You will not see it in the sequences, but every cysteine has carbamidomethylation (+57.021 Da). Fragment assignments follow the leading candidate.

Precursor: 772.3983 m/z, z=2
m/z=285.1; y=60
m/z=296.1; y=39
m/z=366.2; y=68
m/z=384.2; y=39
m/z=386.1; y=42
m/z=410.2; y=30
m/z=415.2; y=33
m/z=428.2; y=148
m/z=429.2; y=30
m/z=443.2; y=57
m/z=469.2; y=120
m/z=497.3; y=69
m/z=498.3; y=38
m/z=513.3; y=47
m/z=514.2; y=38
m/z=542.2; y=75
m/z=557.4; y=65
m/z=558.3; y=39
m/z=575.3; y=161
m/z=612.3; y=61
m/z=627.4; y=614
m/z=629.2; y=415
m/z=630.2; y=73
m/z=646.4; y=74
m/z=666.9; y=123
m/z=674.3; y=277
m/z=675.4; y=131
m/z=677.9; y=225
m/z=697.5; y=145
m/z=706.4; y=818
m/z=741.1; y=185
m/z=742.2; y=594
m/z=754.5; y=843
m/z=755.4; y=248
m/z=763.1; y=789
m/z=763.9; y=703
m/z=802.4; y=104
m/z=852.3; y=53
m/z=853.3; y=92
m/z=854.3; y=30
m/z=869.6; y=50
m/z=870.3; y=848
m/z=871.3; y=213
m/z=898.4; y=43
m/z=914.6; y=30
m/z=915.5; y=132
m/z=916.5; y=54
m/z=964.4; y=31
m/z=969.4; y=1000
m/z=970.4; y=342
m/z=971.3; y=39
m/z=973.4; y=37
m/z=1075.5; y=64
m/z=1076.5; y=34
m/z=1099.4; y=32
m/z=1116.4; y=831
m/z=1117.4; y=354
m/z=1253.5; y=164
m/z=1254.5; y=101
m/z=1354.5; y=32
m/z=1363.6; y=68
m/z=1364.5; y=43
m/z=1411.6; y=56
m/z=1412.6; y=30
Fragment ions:
b4-18 410.2
b4 428.2
b4 isotope 429.2
y3 469.2
b5-18 557.4
b5 575.3
y9^2+ 627.4
y4 629.2
y4 isotope 630.2
a6 646.4
b6 674.3
b6 isotope 675.4
y10^2+ 677.9
y11-18^2+ 697.5
y11^2+ 706.4
y5 742.2
precursor-18^2+ 763.1
b7 802.4
y6-18 852.3
y6-17 853.3
y6-17 isotope 854.3
y6 870.3
y6 isotope 871.3
b8-17 898.4
b8 915.5
b8 isotope 916.5
y7 969.4
y7 isotope 970.4
b9 1075.5
b9 isotope 1076.5
y8-17 1099.4
y8 1116.4
y8 isotope 1117.4
y9 1253.5
y9 isotope 1254.5
y10 1354.5
b11 1363.6
b11 isotope 1364.5
y11 1411.6
y11 isotope 1412.6
Peptide call: K(+4)GTHFVQLCCQR(+6), high, 99%
Precursor mass error: +1.8 ppm
Bond coverage: 10 of 11
Protein match: Methylcrotonoyl-CoA carboxylase beta chain, mitochondrial (MCCC2, Q9HCC0)
Species: Homo sapiens
Measured neutral mass: 1542.782 Da

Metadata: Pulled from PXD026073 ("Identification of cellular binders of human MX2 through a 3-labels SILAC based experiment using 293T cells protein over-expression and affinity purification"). Organism of origin: Homo sapiens. Experimental condition: strain: 293T; material: cell lysate; extract: streptavidin affinity purification. Cleavage enzyme: trypsin. Instrument for these spectra: LTQ Orbitrap Velos. The fragment scans are low resolution (about ±0.5 m/z).